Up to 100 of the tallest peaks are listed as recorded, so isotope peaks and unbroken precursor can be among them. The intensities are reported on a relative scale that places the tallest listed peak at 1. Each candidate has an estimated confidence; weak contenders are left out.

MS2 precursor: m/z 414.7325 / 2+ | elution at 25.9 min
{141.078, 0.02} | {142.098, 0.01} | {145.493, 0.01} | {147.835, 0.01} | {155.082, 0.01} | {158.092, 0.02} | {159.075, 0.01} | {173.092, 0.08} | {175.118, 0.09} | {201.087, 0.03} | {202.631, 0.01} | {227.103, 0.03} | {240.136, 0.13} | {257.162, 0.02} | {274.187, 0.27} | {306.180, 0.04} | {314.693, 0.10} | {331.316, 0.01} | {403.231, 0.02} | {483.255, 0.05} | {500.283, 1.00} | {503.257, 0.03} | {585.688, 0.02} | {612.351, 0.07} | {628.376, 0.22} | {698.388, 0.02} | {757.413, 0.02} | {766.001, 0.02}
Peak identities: y1 at 175.118, y2 at 274.187, y3 at 403.231, y4 at 500.283, y5 at 628.376, y5++ at 314.693, y6 at 757.413, b2 at 201.087, y1-NH3 at 158.092, y2-NH3 at 257.162, y4-NH3 at 483.255, y5-NH3++ at 306.180, a2 at 173.092, int(PE) at 227.103
Possible identities:
1) AEKPEVR, probability 0.99
Mods: none; Calculated mass: 827.4501 Da; Error: +0.4 ppm; Explained intensity: 84%; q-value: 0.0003

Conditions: The sample was sourced from Arabidopsis thaliana. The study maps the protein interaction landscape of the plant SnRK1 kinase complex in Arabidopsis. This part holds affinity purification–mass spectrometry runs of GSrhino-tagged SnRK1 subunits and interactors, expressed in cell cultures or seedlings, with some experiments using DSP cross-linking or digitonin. The enzyme used for digestion was trypsin.